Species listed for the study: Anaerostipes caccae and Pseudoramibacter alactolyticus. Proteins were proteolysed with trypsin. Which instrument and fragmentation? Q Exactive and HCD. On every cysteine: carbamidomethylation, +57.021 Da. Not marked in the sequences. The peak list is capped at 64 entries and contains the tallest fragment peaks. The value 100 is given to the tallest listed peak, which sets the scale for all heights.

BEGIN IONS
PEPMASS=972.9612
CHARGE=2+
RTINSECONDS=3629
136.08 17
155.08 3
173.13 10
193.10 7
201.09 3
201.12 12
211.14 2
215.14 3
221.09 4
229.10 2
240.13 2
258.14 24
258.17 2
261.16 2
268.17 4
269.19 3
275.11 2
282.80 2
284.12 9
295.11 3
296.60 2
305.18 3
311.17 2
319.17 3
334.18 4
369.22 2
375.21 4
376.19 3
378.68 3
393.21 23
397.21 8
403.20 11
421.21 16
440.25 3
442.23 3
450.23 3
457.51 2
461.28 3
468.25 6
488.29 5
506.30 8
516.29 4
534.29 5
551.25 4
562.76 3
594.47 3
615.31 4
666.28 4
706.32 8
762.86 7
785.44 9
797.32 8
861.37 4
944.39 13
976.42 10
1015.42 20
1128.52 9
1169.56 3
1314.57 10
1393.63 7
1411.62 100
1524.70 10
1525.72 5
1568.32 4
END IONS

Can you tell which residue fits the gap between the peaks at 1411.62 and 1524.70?
The residue matching the gap of 113.08 is leucine or isoleucine (L/I), residue mass 113.08.

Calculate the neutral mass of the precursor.
The value is 1943.908 Da, the product of (m/z − 1.00728) and 2.

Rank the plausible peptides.
1. SLGYLPGEIAFMDDMTGK (0.99)

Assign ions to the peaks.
{"imm(Y)": 136.08, "internal PG": 155.08, "a_2": 173.13, "internal GY-28": 193.10, "b_2": 201.12, "internal LP": 211.14, "internal GY": 221.09, "b_3-18": 240.13, "b_3": 258.14, "internal LPG": 268.17, "internal PGE": 284.12, "y_3": 305.18, "internal LGY": 334.18, "a_4": 393.21, "internal LPGE": 397.21, "b_4-18": 403.20, "b_4": 421.21, "internal PGEIA": 468.25, "a_5": 506.30, "b_5-18": 516.29, "b_5": 534.29, "y_5": 551.25, "internal PGEIAF": 615.31, "y_6": 666.28, "y_13^2": 706.32, "y_14^2": 762.86, "y_7": 797.32, "y_8": 944.39, "y_9": 1015.42, "y_10": 1128.52, "y_12": 1314.57, "y_13-18": 1393.63, "y_13": 1411.62, "y_14": 1524.70}

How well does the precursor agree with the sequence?
Referenced to the computed m/z of 972.9577, the error is +3.6 ppm.

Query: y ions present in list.
y3, y5, y6, y7, y8, y9, y10, y12, y13 and y14.

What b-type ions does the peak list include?
b2, b3, b4 and b5.